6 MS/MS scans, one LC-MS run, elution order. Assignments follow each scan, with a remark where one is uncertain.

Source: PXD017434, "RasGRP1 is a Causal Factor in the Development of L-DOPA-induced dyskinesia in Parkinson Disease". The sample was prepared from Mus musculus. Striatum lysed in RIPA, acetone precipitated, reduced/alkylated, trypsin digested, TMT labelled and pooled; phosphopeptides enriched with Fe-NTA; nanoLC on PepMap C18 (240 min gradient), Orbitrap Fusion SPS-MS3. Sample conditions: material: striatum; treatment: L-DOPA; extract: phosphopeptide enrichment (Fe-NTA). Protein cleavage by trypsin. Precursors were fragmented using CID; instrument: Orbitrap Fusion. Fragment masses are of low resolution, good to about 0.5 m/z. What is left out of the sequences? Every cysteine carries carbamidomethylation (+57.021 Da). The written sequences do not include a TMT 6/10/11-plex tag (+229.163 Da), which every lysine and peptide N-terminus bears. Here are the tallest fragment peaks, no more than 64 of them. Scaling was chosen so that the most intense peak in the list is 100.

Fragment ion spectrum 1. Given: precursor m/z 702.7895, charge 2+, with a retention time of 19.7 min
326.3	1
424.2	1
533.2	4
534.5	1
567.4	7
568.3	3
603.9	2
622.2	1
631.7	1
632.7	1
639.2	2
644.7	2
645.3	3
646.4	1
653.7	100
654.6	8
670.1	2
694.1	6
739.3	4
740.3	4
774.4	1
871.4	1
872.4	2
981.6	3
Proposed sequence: no confident match
Observed mass: 1403.564 Da

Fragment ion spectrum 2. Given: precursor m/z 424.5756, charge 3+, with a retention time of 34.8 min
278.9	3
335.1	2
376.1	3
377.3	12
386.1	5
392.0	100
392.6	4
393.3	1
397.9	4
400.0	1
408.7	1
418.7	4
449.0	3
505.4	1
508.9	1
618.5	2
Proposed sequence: RQPRENSR
How sure: moderate
Observed mass: 1270.705 Da
Ion assignments: 376.1 is y3; 386.1 is b1; 449.0 is b5++; 418.7 is precursor-H2O+++

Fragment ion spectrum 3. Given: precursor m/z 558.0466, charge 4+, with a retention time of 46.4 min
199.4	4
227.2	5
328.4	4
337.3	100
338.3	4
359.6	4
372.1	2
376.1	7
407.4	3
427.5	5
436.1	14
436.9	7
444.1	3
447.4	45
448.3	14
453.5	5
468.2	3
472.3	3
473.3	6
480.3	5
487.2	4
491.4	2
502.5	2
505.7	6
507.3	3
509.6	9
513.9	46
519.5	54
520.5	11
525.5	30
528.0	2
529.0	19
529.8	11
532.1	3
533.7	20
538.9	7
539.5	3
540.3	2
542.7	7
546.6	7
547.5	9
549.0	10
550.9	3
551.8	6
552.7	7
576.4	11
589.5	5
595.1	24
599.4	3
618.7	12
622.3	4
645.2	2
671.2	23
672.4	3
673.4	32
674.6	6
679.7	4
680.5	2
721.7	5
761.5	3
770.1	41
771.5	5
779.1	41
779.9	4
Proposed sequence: KRS(ph)PS(ph)PSPTPEAK
How sure: very low
Could also be: KRSPS(ph)PS(ph)PTPEAK - very low; KRS(ph)PSPS(ph)PTPEAK - very low
Observed mass: 2228.157 Da
Ion assignments under the best match: 447.4 is y2; 576.4 is y3; 673.4 is y4; 337.3 is y4++; 436.1 is y6++; 779.1 is b9++; 595.1 is b11+++; 618.7 is b12+++; 538.9 is b5-H3PO4++; 770.1 is b9-H2O++; 671.2 is b7-H2O++ or b7-NH3++; 533.7 is precursor-H3PO4++++; 448.3 is y2 iso1; 674.6 is y4 iso1

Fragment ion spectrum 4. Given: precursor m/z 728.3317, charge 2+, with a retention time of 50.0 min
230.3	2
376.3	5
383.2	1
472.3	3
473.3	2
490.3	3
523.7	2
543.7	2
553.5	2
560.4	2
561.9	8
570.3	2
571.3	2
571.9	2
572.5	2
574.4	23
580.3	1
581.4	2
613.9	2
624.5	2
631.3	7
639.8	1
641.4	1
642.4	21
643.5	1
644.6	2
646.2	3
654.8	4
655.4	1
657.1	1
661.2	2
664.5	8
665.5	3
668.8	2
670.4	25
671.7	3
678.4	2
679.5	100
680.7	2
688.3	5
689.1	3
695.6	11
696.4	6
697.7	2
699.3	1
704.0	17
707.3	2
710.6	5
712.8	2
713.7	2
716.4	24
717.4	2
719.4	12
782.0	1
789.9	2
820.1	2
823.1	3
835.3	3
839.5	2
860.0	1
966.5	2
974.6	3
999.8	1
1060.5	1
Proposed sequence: no peptide assigned
Observed mass: 1454.649 Da

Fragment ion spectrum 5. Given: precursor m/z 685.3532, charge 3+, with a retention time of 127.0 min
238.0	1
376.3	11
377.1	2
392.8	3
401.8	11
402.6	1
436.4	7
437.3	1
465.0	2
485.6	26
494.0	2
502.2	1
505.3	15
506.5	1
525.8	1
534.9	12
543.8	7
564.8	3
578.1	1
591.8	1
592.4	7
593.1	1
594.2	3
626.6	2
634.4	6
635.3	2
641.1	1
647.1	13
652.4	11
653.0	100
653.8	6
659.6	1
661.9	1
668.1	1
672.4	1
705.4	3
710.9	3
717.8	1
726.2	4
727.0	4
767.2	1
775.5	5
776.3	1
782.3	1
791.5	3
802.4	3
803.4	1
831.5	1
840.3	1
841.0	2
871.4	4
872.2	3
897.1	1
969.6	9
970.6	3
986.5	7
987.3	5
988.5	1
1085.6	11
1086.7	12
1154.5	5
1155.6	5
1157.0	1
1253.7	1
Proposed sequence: unknown
Observed mass: 2053.038 Da

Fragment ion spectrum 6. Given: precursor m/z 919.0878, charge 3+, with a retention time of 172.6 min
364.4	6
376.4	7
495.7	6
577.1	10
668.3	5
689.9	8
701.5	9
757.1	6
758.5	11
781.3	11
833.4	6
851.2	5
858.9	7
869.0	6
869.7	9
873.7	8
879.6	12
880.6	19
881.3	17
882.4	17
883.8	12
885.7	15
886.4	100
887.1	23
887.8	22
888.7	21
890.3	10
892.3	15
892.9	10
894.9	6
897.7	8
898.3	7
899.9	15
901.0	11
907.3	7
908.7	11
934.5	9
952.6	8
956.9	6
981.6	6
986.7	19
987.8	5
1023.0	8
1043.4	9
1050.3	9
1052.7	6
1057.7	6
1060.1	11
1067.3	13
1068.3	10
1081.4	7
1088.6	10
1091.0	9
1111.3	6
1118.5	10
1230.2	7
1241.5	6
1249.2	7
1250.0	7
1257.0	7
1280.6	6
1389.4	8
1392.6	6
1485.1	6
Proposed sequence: no reliable match
Observed mass: 2754.242 Da